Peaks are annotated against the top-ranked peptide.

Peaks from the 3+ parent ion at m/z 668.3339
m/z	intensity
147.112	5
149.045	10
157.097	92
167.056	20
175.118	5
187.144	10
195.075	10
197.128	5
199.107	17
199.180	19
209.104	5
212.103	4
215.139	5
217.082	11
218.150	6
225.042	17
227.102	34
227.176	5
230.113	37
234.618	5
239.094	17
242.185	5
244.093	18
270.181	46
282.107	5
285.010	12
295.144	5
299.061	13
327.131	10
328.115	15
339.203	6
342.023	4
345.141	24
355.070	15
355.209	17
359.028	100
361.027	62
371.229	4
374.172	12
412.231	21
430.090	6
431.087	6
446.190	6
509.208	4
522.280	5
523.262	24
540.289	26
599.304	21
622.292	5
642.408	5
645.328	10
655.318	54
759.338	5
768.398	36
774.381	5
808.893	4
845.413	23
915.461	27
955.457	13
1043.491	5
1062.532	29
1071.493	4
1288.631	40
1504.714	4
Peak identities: 147.112 -> y1; 157.097 -> b1; 218.150 -> y2; 242.185 -> a2; 270.181 -> b2; 327.131 -> int. TQD-H2O; 345.141 -> int. TQD; 355.209 -> y3; 371.229 -> b3; 374.172 -> int. PEF; 412.231 -> y4; 446.190 -> int. TQDT; 523.262 -> y5-NH3; 540.289 -> y5; 655.318 -> y6; 768.398 -> y7; 915.461 -> y8; 1062.532 -> y9; 1071.493 -> b9-NH3; 1288.631 -> y11; 1504.714 -> y13
Match: (+43.01)-ILTQDTPEFFIDQGHAK
Probability: 99%
Runners-up: nothing close
Molecular formula: C90H135N23O29; Theoretical neutral mass: 2001.9796 Da; Precursor error: +0.1 ppm; Bonds covered: 14 of 16; Protein match: BPI fold-containing family B member 1 (BPIFB1, Q8TDL5); Residues: 340-356

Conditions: Sampled organism(s): Homo sapiens. The sample: material: lung tissue; clinical group: lung squamous cell carcinoma tumor; method: label-free LC-MS/MS, Q Exactive, basic reversed-phase fractionation; fraction: bRPLC fraction 08. For digestion, trypsin was used. Fragment ions were generated by HCD.